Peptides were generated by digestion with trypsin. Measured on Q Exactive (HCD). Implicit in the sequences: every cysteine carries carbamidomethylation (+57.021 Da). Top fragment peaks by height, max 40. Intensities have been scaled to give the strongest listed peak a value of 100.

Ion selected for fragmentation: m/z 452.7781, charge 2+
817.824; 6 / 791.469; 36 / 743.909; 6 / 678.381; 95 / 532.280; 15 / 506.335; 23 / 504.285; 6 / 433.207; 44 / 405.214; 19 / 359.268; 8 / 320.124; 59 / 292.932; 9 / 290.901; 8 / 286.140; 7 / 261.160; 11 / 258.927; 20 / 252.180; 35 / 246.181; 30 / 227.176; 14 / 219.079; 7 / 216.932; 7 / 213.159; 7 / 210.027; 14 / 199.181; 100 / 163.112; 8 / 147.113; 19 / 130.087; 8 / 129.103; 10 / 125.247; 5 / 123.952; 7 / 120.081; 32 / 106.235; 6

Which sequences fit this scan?
1) IIGDFLVK [firm]

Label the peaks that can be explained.
199.181 a2 | 678.381 y6 | 320.124 internal GDF | 433.207 internal IGDF | 791.469 y7 | 120.081 imm. F | 246.181 y2 | 506.335 y4 | 147.113 y1 | 227.176 b2 | 261.160 internal FL | 129.103 y1-H2O | 130.087 y1-NH3 | 359.268 y3 | 286.140 internal IGD | 213.159 internal LV

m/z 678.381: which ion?
m/z 678.381: y6, the last 6 residues (GDFLVK), charge 1+.

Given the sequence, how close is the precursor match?
The calculated m/z equals 452.7788; accordingly, the error equals -1.4 ppm.

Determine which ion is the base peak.
m/z 199.181 is assigned as a2, that is, the first 2 residues (II), charge 1+, minus CO.